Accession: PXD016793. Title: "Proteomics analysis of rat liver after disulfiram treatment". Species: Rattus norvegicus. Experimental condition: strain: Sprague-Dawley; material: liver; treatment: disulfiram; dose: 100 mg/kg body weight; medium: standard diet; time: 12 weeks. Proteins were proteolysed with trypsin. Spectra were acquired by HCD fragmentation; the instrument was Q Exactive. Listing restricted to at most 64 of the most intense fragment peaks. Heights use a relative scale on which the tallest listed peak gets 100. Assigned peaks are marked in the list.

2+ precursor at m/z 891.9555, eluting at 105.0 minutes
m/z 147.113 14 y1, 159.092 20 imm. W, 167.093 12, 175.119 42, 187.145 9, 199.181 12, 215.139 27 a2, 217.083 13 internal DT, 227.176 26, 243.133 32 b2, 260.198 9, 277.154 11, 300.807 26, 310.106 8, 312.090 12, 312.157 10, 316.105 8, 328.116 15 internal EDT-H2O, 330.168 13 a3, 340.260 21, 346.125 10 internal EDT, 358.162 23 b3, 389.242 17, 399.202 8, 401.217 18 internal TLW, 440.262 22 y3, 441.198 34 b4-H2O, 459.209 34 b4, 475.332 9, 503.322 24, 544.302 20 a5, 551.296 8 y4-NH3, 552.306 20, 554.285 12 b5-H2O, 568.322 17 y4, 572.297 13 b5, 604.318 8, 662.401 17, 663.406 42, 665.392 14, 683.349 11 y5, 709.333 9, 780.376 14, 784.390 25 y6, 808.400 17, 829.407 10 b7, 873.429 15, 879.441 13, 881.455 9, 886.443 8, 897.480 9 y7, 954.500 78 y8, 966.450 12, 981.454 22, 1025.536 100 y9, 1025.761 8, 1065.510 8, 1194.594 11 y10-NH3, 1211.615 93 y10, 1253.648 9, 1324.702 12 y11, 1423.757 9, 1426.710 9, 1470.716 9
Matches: {"LEDTLWAGLTDQH[Carbamidomethyl]VK": "75%"}
Observed mass: 1781.896 Da